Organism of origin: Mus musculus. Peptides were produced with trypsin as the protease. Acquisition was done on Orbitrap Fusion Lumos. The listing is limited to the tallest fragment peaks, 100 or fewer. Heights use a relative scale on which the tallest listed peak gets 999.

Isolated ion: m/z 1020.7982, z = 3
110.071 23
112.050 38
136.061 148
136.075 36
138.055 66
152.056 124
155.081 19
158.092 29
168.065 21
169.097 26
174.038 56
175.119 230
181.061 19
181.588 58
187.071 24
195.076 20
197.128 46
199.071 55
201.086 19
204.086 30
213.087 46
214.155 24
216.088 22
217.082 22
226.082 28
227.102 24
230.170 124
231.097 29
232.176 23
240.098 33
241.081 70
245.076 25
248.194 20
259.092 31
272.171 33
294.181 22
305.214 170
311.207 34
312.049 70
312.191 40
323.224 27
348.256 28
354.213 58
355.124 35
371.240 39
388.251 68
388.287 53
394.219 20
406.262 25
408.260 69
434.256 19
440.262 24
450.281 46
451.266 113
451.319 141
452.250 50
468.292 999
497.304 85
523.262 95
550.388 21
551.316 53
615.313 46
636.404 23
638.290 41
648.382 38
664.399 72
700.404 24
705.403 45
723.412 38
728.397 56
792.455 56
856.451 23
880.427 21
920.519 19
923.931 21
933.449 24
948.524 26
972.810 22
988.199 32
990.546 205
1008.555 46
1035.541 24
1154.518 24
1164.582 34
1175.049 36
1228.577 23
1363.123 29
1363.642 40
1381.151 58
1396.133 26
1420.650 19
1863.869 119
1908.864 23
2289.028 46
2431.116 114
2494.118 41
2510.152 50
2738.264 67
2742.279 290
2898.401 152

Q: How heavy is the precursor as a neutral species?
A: From (m/z − 1.00728) × 3 we get 3059.373 Da.

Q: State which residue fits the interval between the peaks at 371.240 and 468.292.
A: The distance between the peaks is 97.052, which fits the residue mass of proline (P), 97.053.

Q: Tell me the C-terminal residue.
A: R, arginine.

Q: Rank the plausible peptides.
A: [+304.2071]-M[+15.9949]YLQQDELEEEEDERGPT[+79.9663]PPVR (almost certain, 99%)

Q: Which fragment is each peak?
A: 136.075 imm(Y); 158.092 y1-NH3; 175.119 y1; 294.181 internal-PPV; 305.214 whole tag; 354.213 y3-NH3; 371.240 y3; 450.281 y4-H2O; 451.266 y4-NH3; 452.250 b1; 468.292 y4; 551.316 b2-CH4SO; 615.313 b2; 648.382 y6-H3PO4; 664.399 b3-CH4SO; 700.404 a3; 705.403 y7-H3PO4; 728.397 b3; 792.455 b4-CH4SO; 856.451 b4; 920.519 b5-CH4SO; 990.546 y9-H3PO4; 1035.541 b6-CH4SO; 1164.582 b7-CH4SO; 1228.577 b7; 1863.869 y16-H3PO4; 1908.864 b13-CH4SO

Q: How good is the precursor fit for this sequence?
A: Theoretical m/z = 1020.7991, thus error = -0.9 ppm.

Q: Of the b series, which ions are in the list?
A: b1, b2, b3, b4 and b7.